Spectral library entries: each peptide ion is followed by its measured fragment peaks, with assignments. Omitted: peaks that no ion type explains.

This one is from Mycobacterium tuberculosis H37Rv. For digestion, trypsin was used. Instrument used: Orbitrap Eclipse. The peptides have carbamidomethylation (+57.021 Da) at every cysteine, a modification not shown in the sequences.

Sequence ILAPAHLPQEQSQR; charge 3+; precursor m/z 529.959
110.071	10	immonium H
175.119	32	y1
199.180	38	a2
227.175	16	b2
518.270	7	y4
561.786	8	y9²⁺
645.832	24	y11²⁺
681.350	24	y12²⁺
729.385	13	y13-NH3²⁺
872.423	100	y7
985.504	21	y8
Match confidence: 0.99